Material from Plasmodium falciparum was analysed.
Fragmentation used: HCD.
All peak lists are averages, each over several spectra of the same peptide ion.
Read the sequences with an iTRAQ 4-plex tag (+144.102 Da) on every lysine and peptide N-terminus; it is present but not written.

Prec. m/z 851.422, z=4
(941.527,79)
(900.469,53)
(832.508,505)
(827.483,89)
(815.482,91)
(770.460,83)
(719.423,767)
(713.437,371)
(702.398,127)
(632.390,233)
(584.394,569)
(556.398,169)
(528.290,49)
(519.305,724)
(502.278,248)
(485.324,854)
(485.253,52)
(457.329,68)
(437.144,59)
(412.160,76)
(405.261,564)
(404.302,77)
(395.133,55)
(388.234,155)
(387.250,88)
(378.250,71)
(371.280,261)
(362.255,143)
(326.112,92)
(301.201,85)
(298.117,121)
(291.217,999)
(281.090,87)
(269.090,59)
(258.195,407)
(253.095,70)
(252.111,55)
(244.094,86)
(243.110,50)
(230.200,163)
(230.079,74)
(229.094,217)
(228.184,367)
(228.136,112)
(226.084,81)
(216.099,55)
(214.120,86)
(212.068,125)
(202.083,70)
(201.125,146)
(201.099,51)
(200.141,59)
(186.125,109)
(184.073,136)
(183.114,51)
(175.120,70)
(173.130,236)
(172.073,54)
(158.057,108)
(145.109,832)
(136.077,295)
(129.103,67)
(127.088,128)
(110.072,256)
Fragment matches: 291.217 (y(1) +K), 405.261 (y(2) +N), 519.305 (y(3) +N), 632.390 (y(4) +I), 719.423 (y(5) +S), 832.508 (y(6) +I), 258.195 (b(1) +L), 371.280 (b(2) +I), 485.324 (b(3) +N), 584.394 (b(4) +V), 713.437 (b(5) +E), 770.460 (b(6) +G), 827.483 (b(7) +G), 941.527 (b(8) +N), 900.469 (b(14)^2), 387.250 (y(2)-H2O), 388.234 (y(2)-NH3), 502.278 (y(3)-NH3), 702.398 (y(5)-NH3), 815.482 (y(6)-NH3), 230.200 (a(1)), 457.329 (a(3)), 556.398 (a(4)), 172.073 (GN internal), 173.130 (IS-CO internal), 183.114 (IS-H2O internal), 186.125 (NV-CO internal), 200.141 (IN-CO internal), 201.099 (NN-CO internal), 201.125 (IS internal), 202.083 (DN-CO internal), 214.120 (NV internal), 216.099 (QD-CO internal), 228.136 (IN internal), 229.094 (NN internal), 230.079 (DN internal), 243.110 (NQ internal), 244.094 (QD internal), 136.077 (immonium Y), 145.109 (tag ion)
Top hit: LINVEGGNNQDDNKYNS[Phospho]NNVISINNK
Est. probability: 0.90
Competing matches: LINVEGGNNQDDNKY[Phospho]NSNNVISINNK (0.05)
The doubt is over which residue is modified.
Mods: phosphorylation on S17
Formula: C131[13C]9H229N41[15N]3O52P
Calculated mass: 3401.6578 Da
Intensity explained: 80%
Cleavages seen: 15 of 25
Protein's organism: Plasmodium falciparum